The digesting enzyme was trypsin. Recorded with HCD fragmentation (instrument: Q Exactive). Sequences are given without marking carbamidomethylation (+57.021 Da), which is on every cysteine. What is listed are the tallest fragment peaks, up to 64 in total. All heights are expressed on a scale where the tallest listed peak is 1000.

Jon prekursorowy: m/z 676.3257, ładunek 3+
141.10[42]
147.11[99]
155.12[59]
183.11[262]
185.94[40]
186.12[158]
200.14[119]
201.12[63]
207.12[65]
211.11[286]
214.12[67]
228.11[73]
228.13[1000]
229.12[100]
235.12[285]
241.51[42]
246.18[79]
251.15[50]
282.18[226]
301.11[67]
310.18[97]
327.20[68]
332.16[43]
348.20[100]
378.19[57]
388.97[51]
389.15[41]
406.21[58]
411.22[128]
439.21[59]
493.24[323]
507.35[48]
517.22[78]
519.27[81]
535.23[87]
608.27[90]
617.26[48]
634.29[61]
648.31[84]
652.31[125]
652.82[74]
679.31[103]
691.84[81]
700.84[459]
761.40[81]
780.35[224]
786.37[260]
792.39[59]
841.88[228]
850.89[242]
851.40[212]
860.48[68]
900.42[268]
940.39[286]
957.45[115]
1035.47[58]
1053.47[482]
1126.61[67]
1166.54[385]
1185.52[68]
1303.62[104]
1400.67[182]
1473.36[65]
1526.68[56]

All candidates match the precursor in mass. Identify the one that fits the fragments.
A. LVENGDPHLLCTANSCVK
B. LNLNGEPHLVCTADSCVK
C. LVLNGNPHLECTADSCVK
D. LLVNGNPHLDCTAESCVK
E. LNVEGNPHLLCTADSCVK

E
Matched b and y fragment ions: 6 for A, 11 for B, 10 for C, 6 for D and 20 for E.

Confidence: 99%
Annotation: y1 at 147.11, y2 at 246.18, y3 at 406.21, y4 at 493.24, y5 at 608.27, y6 at 679.31, y7 at 780.35, y8 at 940.39, y9 at 1053.47, y10 at 1166.54, y11 at 1303.62, y11^2 at 652.31, y12 at 1400.67, y12^2 at 700.84, y14^2 at 786.37, y15^2 at 850.89, y16^2 at 900.42, y17^2 at 957.45, b2 at 228.13, b3 at 327.20, y9-H2O at 1035.47, y12-H2O^2 at 691.84, y15-H2O^2 at 841.88, b2-NH3 at 211.11, b3-NH3 at 310.18, b4-NH3 at 439.21, a2 at 200.14, internal NV-CO at 186.12, internal VE-CO at 201.12, internal PH-CO at 207.12, internal NV at 214.12, internal VE at 229.12, internal PH at 235.12, internal HL at 251.15, internal EGN at 301.11, internal PHL at 348.20